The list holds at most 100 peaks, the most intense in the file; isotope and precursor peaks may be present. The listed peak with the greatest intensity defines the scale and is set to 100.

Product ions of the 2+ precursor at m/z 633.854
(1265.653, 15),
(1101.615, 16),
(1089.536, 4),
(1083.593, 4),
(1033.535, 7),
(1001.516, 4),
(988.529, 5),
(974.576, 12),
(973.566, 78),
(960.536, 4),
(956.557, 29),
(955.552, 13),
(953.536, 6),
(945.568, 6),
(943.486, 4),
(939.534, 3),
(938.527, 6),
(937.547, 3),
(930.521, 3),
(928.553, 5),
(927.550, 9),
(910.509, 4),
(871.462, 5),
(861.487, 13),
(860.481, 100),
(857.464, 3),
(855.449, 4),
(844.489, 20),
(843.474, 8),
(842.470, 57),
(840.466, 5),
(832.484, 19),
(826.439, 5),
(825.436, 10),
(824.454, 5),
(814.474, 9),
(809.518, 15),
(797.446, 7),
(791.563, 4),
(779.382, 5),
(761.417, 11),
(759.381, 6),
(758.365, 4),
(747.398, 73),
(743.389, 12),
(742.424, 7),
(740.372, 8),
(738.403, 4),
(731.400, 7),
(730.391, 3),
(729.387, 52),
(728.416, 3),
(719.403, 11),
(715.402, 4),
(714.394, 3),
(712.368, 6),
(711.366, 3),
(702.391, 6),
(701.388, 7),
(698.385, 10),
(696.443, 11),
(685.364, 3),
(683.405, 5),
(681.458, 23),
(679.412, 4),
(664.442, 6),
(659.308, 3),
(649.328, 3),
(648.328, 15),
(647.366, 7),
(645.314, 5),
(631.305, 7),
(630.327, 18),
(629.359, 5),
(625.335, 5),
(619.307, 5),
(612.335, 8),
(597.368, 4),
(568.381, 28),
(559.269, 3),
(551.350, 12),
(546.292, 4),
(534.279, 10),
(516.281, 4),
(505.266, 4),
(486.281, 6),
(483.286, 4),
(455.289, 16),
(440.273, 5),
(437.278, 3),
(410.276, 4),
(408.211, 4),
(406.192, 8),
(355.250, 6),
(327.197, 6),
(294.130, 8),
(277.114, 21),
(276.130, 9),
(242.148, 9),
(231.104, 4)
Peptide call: EYLKNVLLQF
Probability: 0.99
Other contenders: none
Mods: none
Chemical formula: C61H95N13O16
Intensity explained: 59%
Cleavages seen: 7 of 9
Precursor neutral mass: 1265.693 Da
Order not shown by the fragments: E1-L3
Explained peaks:
242.148: internal LQ
276.130: y(2)-18
277.114: y(2)-17
327.197: internal NVL
406.192: b(3)
455.289: internal LKNV
516.281: b(4)-18
534.279: b(4)
625.335: parent-17^2
630.327: b(5)-18
631.305: b(5)-17
648.328: b(5)
649.328: b(5)+i
719.403: a(6)
729.387: b(6)-18
730.391: b(6)-18+i
747.398: b(6)
832.484: a(7)
842.470: b(7)-18
843.474: b(7)-18+i
844.489: y(7)-17
860.481: b(7)
861.487: b(7)+i
945.568: a(8)
955.552: b(8)-18
956.557: b(8)-17
973.566: b(8)
974.576: b(8)+i
1083.593: b(9)-18
1101.615: b(9)

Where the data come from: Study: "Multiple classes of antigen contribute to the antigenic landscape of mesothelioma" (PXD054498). The sample derives from Homo sapiens. The peptides under study were measured in the absence of a protease digestion step. Note that the instrument was Bruker Daltonics timsTOF series.